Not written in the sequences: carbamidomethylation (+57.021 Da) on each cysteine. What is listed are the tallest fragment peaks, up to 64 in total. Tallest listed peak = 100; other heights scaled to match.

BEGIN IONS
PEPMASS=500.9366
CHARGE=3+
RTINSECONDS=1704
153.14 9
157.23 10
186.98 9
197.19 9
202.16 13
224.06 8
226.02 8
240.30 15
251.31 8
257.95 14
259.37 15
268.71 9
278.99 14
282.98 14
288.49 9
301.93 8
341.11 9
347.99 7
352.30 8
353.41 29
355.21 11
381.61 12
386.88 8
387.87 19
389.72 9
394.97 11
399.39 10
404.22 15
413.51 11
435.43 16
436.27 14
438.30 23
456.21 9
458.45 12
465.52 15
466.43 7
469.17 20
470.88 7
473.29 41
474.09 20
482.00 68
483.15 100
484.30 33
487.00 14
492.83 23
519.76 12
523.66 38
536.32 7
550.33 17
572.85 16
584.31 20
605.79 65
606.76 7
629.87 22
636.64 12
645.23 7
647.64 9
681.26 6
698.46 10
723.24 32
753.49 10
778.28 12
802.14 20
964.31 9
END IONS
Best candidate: INKYGFIETPYR [very likely, 90%]
PTMs: none
Error: +7.1 ppm
Matched intensity: 17%
Backbone bonds with an ion: 3 of 11
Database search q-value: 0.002
Species: Trichococcus patagoniensis
Peak assignments: b8++ 483.15, b6 723.24, y3 435.43, y6 778.28, y4++ 268.71, y6++ 389.72, y4 536.32

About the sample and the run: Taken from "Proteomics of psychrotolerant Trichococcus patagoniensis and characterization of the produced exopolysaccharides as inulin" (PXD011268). Derived from Trichococcus patagoniensis. The sample: strain: DSM 18806T; material: cells; treatment: growth at 0 °C; extract: French press lysate, in-gel tryptic digest; fraction: gel slice b. The proteins were cleaved with trypsin. Fragmentation: CID; instrument: LTQ Orbitrap. Fragment tolerance: 0.5 m/z.